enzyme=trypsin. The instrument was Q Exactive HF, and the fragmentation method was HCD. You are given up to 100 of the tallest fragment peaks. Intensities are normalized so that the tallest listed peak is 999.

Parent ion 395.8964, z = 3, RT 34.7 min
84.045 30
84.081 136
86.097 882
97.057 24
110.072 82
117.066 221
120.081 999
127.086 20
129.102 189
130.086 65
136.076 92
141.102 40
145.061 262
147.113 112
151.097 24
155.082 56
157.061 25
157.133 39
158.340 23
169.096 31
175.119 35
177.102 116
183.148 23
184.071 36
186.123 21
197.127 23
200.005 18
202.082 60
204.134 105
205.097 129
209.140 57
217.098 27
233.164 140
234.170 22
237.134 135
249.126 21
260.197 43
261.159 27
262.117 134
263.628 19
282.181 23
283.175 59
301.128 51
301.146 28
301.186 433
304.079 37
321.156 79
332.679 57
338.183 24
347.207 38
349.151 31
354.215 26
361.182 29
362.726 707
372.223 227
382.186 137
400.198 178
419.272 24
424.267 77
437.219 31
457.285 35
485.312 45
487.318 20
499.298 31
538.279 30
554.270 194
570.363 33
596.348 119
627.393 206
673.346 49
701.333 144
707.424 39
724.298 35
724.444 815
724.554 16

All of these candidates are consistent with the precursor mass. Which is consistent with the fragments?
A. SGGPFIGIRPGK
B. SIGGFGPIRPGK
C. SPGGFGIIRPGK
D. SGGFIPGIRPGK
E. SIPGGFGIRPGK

SGGFIPGIRPGK (D). Matched b and y ions: 9 for A, 8 for B, 6 for C, 12 for D and 7 for E.

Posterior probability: 0.99
Fragment ions:
y1+: 147.113
y2+: 204.134
y3+: 301.186
y3++: 151.097
y4+: 457.285
y6+: 627.393
y7+: 724.444
y7++: 362.726
y8++: 419.272
b2+: 145.061
b3+: 202.082
b4+: 349.151
y1-H2O+: 129.102
y1-NH3+: 130.086
y2-H2O+: 186.123
y3-H2O+: 283.175
y7-NH3+: 707.424
y7-NH3++: 354.215
b3-H2O+: 184.071
a2+: 117.066
a4+: 321.156
internal-PG-CO: 127.086
internal-PG: 155.082
internal-GF-CO: 177.102
internal-GF: 205.097
internal-FI-CO: 233.164
internal-FI: 261.159
internal-GGF: 262.117
internal-PGIR: 424.267
immonium K-NH3: 84.081
immonium L/I: 86.097
immonium F: 120.081